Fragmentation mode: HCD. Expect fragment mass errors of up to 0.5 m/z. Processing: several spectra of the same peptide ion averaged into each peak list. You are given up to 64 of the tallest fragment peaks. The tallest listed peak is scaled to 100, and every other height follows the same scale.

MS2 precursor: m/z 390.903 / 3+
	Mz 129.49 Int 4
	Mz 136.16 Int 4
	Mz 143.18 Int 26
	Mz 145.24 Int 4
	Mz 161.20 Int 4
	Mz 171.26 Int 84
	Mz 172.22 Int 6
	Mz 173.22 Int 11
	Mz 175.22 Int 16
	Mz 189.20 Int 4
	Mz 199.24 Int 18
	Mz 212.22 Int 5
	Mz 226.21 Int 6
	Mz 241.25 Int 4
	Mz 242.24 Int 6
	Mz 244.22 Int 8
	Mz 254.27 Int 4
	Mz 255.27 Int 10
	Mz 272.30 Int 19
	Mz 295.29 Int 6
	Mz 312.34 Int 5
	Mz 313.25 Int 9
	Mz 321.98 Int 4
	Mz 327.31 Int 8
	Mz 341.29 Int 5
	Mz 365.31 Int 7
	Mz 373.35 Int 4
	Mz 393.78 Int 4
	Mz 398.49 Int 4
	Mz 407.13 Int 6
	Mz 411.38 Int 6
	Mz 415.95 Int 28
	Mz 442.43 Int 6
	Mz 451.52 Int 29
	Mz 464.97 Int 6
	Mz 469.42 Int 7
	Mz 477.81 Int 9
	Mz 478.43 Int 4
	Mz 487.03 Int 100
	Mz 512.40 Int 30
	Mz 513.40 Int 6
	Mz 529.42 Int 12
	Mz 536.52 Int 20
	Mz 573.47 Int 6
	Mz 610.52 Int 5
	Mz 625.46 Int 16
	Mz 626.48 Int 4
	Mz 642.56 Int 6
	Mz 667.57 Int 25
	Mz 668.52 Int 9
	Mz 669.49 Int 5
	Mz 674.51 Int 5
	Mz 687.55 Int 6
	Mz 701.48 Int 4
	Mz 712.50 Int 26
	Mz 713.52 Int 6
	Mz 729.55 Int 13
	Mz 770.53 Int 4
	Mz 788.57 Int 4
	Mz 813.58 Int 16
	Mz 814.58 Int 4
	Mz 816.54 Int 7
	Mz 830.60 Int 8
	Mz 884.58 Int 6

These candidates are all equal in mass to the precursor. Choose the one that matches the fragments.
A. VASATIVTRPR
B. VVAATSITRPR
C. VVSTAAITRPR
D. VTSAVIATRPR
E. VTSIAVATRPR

B, sequence VVAATSITRPR.

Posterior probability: 99%
Annotated peaks: 171.26 is a2+, 175.22 is y1+, 199.24 is b2+, 242.24 is a3+, 254.27 is y2-H2O+, 255.27 is y2-NH3+, 272.30 is y2+, 341.29 is b4+, 365.31 is y6++, 411.38 is y3-NH3+, 415.95 is y7++, 451.52 is y8++, 487.03 is y9++, 512.40 is y4-NH3+, 513.40 is y4-NH3+ 13C, 529.42 is y4+ or b6+, 536.52 is y10++, 625.46 is y5-NH3+, 626.48 is y5-NH3+ 13C, 712.50 is y6-NH3+, 713.52 is y6-NH3+ 13C, 729.55 is y6+, 813.58 is y7-NH3+, 814.58 is y7-NH3+ 13C, 830.60 is y7+